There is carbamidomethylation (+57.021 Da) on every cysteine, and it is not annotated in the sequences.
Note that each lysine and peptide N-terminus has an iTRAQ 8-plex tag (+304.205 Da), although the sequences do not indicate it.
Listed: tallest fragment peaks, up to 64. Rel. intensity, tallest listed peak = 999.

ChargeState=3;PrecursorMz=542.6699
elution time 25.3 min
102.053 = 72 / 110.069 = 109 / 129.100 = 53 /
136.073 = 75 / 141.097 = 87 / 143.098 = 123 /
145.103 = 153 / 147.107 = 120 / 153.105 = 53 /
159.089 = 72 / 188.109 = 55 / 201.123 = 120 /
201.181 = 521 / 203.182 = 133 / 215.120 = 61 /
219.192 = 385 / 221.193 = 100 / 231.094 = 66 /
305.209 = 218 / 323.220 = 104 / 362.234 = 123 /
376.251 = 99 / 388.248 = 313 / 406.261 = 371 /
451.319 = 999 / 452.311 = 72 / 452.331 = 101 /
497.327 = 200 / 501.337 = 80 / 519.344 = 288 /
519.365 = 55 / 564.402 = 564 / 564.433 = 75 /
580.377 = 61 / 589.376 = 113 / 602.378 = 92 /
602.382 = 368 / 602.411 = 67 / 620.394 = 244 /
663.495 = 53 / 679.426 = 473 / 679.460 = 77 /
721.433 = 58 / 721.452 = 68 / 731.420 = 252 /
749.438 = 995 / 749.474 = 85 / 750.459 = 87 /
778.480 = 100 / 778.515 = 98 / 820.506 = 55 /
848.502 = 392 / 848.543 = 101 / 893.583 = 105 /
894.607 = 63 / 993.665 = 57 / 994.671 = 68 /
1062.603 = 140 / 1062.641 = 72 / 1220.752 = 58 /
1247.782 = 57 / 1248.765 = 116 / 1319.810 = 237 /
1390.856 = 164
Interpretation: TITEVVDLK
P(correct): 99%
Molecular formula: C59[13C]14H128N16[15N]2O22 | Calculated monoisotopic mass: 1624.9861 Da | Precursor mass error: +1.1 ppm | Intensity explained: 48% | Cleavages seen: 8 of 8 | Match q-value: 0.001 | Protein's organism: Arachis hypogaea | Precursor neutral mass: 1624.988 Da
Assigned peaks:
451.32	y1 +K
564.40	y2 +L
679.43	y3 +D
1220.75	y8
406.26	b1 +T
519.34	b2 +I
620.39	b3 +T
749.44	b4 +E
848.50	b5 +V
1062.60	b7 +VD
501.34	b2-H2O
602.38	b3-H2O
731.42	b4-H2O
820.51	a5

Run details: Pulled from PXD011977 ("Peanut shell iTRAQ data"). The sample was taken from Arachis hypogaea. The digest was prepared with trypsin. Measured on TripleTOF 5600.